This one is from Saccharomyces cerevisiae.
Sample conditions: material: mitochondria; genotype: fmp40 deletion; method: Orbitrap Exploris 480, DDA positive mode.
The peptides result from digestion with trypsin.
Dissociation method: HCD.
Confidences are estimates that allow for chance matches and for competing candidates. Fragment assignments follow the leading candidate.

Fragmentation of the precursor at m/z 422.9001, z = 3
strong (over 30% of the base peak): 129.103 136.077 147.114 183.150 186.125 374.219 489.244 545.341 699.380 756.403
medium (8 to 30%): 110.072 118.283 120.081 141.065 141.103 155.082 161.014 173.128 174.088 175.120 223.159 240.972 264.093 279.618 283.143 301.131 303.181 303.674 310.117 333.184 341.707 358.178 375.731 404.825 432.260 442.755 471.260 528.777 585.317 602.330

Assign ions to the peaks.
y1 = 175.120, y3 = 303.181, y4 = 374.219, y5 = 489.244, y6 = 602.330, y7 = 699.380, y8 = 756.403, y9²⁺ = 442.755, y10²⁺ = 471.260, y11²⁺ = 528.777, y12²⁺ = 585.317, b7²⁺ = 333.184, a2 = 183.150, internal GP = 155.082, internal GK = 186.125

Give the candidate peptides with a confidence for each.
PIDGKGPIDAAGR
How sure: very strong
Competing matches: none in contention